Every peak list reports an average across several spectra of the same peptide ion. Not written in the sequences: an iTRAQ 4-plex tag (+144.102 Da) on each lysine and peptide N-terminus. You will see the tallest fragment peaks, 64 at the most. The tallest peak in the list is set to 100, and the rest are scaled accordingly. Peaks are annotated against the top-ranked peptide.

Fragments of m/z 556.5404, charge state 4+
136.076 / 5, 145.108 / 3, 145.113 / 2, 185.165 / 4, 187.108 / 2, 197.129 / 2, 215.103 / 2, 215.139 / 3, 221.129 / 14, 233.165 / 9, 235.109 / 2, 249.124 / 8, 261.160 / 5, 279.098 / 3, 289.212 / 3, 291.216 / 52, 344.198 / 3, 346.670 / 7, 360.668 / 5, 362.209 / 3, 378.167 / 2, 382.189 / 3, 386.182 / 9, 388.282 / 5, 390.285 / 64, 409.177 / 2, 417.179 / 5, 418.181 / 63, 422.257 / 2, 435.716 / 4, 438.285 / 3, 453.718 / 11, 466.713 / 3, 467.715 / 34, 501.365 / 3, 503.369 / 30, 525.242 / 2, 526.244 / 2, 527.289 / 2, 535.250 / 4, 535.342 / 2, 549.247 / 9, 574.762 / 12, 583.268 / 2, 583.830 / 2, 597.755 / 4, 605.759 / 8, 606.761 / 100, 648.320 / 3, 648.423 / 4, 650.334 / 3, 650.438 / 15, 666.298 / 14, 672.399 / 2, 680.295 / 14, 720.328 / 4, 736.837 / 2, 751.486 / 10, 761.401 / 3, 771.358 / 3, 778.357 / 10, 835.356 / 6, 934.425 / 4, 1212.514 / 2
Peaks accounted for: immonium Y at 136.076 | cleaved tag at 145.108 | int. DV-CO at 187.108 | int. IT-H2O at 197.129 | int. DV at 215.103 | int. IT at 215.139 | int. TF-CO at 221.129 | int. FI-CO at 233.165 | int. TF at 249.124 | int. FI at 261.160 | int. YD at 279.098 | y1+ at 291.216 | int. FIT-H2O at 344.198 | b5++ at 360.668 | int. FIT at 362.209 | int. DVY at 378.167 | y2+ at 390.285 | b6-H2O++ at 409.177 | b6++ at 418.181 | b7++ at 467.715 | y3+ at 503.369 | int. VYDF at 525.242 | b3+ at 526.244 | b8++ at 549.247 | b4+ at 583.268 | b9-H2O++ at 597.755 | b9++ at 606.761 | y4+ at 650.438 | b10++ at 680.295 | b5+ at 720.328 | b11++ at 736.837 | y5+ at 751.486 | b6-CH4SO+ at 771.358 | b12-H2O++ at 778.357 | b6+ at 835.356 | b7+ at 934.425 | b9+ at 1212.514
Suggested sequence: FM(ox)SGHDVYDFITFLVK
ID confidence: 99%
Modifications: oxidation on M2
Chemical formula: C100[13C]6H155N21[15N]2O27S
Calculated monoisotopic mass: 2222.1325 Da
Matched intensity: 80%

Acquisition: The analysed material came from Plasmodium falciparum. Fragmented using HCD.